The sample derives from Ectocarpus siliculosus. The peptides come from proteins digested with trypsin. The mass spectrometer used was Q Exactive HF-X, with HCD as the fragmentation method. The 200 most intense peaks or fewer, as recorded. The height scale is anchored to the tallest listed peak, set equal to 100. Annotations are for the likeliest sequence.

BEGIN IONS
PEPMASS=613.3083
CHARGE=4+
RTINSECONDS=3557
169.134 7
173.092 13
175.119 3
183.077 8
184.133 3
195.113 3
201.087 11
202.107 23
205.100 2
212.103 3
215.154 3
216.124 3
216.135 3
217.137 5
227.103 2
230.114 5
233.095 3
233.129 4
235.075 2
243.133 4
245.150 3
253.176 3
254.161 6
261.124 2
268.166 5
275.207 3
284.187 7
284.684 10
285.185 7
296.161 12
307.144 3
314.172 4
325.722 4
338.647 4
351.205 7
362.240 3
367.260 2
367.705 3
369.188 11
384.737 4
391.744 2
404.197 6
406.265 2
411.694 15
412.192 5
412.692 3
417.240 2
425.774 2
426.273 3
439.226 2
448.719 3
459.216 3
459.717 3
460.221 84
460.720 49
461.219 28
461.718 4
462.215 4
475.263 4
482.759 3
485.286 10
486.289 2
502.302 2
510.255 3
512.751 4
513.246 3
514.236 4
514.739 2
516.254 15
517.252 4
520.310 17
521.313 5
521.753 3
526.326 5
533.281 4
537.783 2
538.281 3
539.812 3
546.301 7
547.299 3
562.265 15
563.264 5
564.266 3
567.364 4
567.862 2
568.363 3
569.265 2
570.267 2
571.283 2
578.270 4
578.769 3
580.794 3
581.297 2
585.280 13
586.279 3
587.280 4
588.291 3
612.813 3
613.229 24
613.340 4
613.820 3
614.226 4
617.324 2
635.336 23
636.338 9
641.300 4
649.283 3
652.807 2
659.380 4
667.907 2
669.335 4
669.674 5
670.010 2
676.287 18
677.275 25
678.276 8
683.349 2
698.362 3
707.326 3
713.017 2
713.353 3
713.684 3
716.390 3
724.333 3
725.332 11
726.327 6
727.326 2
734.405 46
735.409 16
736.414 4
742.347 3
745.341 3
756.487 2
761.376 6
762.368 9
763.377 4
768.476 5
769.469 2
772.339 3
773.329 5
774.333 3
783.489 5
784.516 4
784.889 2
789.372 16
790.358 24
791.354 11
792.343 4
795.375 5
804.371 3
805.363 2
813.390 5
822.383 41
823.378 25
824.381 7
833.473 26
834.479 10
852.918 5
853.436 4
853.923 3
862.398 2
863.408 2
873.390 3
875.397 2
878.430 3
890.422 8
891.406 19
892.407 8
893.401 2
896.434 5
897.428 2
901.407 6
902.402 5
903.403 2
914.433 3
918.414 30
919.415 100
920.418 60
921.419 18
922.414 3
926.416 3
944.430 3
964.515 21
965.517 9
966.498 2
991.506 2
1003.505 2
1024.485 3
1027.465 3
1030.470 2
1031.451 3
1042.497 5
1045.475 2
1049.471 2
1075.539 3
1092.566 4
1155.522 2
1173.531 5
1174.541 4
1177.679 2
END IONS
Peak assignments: 275.207 y2, 362.240 y3, 520.310 y5, 635.336 y6, 734.405 y7, 367.705 y7 2+, 833.473 y8, 417.240 y8 2+, 964.515 y9, 482.759 y9 2+, 1092.566 y10, 683.349 y13 2+, 852.918 y16 2+, 1003.505 y19 2+, 669.335 y19 3+, 713.017 y20 3+, 201.087 b2, 314.172 b3, 502.302 y5-H2O, 617.324 y6-H2O, 716.390 y7-H2O, 1075.539 y10-NH3, 537.783 y10-H2O 2+, 538.281 y10-NH3 2+, 183.077 b2-H2O, 296.161 b3-H2O, 173.092 a2, 460.221 int. TQMV, 521.313 y5 isotope, 636.338 y6 isotope, 669.674 y19 3+ isotope, 670.010 y19 3+ 2nd isotope, 713.353 y20 3+ isotope, 713.684 y20 3+ 2nd isotope, 735.409 y7 isotope, 736.414 y7 2nd isotope, 834.479 y8 isotope, 965.517 y9 isotope
Possible sequences:
#1 EALMTTVHAMTATQMVVDGTSKK - firm
PTMs: none | Error: +1.1 ppm | Explained intensity: 26% | Backbone bonds with an ion: 13 of 22 | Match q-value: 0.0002 | Protein match: Glyceraldehyde-3-phosphate dehydrogenase (GAP, D7FSU9) | Measured neutral mass: 2449.204 Da | Residues whose order the peaks leave open: E1-A2, T5-V7, H8-M10, T11-T13, G19-T20